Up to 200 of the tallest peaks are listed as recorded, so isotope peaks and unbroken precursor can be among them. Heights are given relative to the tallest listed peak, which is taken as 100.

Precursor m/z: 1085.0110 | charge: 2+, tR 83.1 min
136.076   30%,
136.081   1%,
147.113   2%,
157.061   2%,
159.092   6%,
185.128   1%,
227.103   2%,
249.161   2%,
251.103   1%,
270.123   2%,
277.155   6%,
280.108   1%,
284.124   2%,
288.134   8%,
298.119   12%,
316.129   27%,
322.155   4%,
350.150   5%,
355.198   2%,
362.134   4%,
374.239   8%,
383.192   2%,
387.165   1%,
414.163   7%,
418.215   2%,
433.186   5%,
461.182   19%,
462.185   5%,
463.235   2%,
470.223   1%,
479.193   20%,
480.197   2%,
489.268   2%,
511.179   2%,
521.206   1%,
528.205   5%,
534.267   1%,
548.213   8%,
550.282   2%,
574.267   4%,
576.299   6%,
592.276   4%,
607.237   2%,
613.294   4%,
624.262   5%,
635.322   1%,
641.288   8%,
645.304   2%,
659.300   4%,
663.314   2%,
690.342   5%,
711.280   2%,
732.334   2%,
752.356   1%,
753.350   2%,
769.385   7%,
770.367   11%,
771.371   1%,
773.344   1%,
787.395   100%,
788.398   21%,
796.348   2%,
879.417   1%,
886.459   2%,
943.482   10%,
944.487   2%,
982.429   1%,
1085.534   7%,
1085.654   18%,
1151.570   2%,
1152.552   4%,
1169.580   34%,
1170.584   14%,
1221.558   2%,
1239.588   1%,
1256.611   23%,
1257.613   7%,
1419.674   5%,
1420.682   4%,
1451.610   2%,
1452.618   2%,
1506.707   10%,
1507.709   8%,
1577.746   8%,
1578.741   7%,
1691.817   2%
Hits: {"EWYLASYSPEGVPNSDNLK": "99%"}
PTMs: none
Chemical formula: C98H141N23O33
Calculated monoisotopic mass: 2168.0062 Da
Source protein: NADP-dependent oxidoreductase P2 (KK1_034732, A0A151RMT3)
Protein positions: 9-27
Precursor neutral mass: 2168.007 Da
Fragment annotation:
ion	m/z
y1	147.113
y3	374.239
y4	489.268
y5	576.299
y6	690.342
y7	787.395
y8	886.459
y9	943.482
y11	1169.580
y12	1256.611
y13	1419.674
y14	1506.707
y15	1577.746
b2	316.129
b3	479.193
b4	592.276
b5	663.314
y7-18	769.385
y7-17	770.367
y11-18	1151.570
y11-17	1152.552
y12-17	1239.588
b2-18	298.119
b3-18	461.182
b4-18	574.267
b5-18	645.304
b6-18	732.334
b8-18	982.429
a2	288.134
a5	635.322
LA internal	185.128
PE internal	227.103
YL-28 internal	249.161
SY internal	251.103
YL internal	277.155
PEG internal	284.124
WY-28 internal	322.155
WY internal	350.150
PEGV internal	383.192
PNSD internal	414.163
WYL internal	463.235
PNSDN internal	528.205
WYLA internal	534.267
PNSDNL internal	641.288
imm Y	136.076
imm W	159.092
b3-18 isotope	462.185
b3 isotope	480.197
y7-17 isotope	771.371
y7 isotope	788.398
y9 isotope	944.487
y11 isotope	1170.584
y12 isotope	1257.613
y13 isotope	1420.682
y14 isotope	1507.709
y15 isotope	1578.741

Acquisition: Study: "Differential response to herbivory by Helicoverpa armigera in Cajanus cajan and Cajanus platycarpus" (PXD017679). The sample is from Cajanus cajan. Sample details: material: leaf. The proteins had been digested by trypsin. Instrument used: Q Exactive HF.